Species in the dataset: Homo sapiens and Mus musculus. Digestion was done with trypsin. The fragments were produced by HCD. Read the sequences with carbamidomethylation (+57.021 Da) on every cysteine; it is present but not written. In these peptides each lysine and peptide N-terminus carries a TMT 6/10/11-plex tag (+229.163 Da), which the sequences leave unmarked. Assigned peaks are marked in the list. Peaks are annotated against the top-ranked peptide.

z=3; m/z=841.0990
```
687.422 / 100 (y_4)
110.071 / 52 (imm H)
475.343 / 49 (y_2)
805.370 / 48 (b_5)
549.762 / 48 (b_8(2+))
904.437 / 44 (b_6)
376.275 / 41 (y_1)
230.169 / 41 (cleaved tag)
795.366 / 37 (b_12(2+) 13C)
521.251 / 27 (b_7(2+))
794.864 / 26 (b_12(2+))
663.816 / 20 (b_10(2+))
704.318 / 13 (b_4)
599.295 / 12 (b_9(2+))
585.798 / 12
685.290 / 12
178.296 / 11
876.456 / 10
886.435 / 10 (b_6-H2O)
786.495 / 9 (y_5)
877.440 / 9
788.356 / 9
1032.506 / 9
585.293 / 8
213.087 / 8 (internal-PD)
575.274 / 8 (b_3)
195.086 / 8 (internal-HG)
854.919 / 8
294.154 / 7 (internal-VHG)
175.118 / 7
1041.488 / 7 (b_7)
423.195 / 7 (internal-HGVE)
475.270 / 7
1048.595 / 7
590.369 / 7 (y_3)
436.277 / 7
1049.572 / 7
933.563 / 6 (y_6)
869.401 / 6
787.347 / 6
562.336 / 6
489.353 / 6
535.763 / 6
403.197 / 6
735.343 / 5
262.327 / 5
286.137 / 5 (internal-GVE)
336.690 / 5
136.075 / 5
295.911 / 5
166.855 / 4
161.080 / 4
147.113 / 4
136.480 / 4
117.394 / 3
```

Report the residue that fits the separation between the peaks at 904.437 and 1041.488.
It works out to 137.051, which fits histidine (H) (residue mass 137.059).

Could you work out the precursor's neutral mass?
Taking the proton mass 1.00728 off the m/z and then multiplying by 3 gives 2520.275 Da.

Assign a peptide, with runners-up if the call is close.
CANETVHGVEFDFVPDVK (secure)

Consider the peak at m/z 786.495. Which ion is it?
The signal at m/z 786.495 is annotated y_5: the last 5 residues (VPDVK), charge 1+.

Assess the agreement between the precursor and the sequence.
The calculated m/z equals 841.0981; accordingly, the error equals +1.1 ppm.

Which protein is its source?
Phosphoserine aminotransferase (Psat1, Q99K85, Mus musculus), residues 152 to 169.

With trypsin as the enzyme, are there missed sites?
Missed sites: 0.